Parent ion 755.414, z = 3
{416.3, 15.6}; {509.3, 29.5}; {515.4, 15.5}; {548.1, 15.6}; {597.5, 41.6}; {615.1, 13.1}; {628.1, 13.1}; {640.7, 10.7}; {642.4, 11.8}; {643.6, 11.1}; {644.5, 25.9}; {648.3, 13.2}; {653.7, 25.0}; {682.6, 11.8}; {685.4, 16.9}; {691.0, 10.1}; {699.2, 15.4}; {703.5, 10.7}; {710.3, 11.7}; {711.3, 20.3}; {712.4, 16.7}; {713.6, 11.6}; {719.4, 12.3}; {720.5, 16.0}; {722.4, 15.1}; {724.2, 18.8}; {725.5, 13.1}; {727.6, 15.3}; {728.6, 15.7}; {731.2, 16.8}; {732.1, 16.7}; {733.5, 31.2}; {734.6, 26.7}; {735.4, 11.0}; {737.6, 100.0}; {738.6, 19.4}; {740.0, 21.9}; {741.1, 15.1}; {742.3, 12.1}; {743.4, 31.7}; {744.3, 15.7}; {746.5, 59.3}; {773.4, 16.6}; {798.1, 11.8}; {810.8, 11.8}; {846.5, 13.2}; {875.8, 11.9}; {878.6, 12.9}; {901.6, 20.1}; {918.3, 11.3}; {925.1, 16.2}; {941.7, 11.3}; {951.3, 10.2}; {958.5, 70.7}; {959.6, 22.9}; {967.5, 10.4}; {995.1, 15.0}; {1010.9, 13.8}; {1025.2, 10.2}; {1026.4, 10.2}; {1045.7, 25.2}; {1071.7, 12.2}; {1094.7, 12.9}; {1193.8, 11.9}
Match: no confident match

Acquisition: The sample: organism: Lobaria pulmonaria; material: lichen thallus; extract: SDS-PAGE gel band tryptic digest. Peptides were produced with trypsin as the protease. These are CID spectra acquired on LTQ Orbitrap Elite. The fragment scans are low resolution (about ±0.5 m/z).